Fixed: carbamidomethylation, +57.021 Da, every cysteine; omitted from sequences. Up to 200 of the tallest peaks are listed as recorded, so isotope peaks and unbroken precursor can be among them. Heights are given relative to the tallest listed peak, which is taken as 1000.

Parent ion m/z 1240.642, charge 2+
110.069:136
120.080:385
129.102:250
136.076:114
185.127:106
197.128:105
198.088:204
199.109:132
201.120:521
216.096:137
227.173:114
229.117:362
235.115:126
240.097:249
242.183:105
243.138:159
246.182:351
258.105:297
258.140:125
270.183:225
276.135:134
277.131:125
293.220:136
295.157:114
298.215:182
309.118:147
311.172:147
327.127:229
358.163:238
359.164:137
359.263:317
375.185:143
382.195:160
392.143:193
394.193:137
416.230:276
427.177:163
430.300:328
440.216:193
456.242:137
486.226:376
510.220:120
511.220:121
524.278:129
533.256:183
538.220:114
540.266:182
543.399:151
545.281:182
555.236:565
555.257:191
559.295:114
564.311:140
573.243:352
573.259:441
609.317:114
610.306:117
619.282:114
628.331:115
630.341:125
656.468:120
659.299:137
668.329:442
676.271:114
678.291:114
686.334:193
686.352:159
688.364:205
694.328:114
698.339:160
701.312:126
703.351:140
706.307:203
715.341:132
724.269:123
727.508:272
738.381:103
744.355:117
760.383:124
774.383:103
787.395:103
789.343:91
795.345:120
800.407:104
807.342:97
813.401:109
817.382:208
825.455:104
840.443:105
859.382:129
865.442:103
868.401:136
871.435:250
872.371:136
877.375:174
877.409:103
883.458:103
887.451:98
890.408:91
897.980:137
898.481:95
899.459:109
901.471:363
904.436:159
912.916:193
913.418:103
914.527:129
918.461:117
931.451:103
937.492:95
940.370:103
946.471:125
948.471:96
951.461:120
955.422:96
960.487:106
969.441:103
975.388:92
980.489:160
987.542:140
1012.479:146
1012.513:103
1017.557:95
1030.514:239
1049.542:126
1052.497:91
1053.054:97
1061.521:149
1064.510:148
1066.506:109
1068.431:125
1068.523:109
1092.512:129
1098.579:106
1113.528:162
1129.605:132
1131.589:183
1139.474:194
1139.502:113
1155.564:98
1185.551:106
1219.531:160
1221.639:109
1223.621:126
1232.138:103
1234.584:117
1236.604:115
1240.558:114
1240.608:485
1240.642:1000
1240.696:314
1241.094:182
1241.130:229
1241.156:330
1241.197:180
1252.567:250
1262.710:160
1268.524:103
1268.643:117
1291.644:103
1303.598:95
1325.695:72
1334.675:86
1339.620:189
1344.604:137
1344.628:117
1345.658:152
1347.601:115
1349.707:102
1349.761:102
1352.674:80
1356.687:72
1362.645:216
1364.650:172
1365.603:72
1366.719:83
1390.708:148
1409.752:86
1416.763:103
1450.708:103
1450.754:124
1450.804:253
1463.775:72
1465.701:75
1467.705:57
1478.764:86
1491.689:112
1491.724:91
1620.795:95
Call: DIEQSIKSETSGSFEDALLAIVK
Assignment confidence: 0.99
Lower-ranked matches: -
Modifications: none; Molecular formula: C108H178N26O40; Matched intensity: 32%; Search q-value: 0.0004; Protein: Annexin A4 (ANXA4, P13214); Organism: Bos taurus; Measured neutral mass: 2479.269 Da
Ion assignments: y2 246.182; y3 359.263; y4 430.300; y5 543.399; y6 656.468; y7 727.508; y12 1262.710; y13 1349.761; y14 1450.804; y17++ 897.980; b2 229.117; b3 358.163; b4 486.226; b5 573.259; b6 686.334; b8 901.471; b9 1030.514; b13 1362.645; b16++ 877.375; b17++ 912.916; b18++ 969.441; b20++ 1061.521; y1-H2O 129.102; y20-H2O++ 1053.054; b5-H2O 555.236; b6-H2O 668.329; b8-H2O 883.458; b9-H2O 1012.479; b10-H2O 1113.528; b13-H2O 1344.604; b14-H2O 1491.689; b16-H2O++ 868.401; b20-H2O++ 1052.497; a2 201.120; prec-NH3++ 1232.138; prec++ 1240.642; internal-ALL 298.215; imm. F 120.080; y17++ isotope 898.481; b17++ isotope 913.418

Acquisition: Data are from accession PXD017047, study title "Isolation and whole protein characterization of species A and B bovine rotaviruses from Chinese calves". Organism: Bos taurus. For digestion, trypsin was used. What were the spectra measured on? TripleTOF 5600.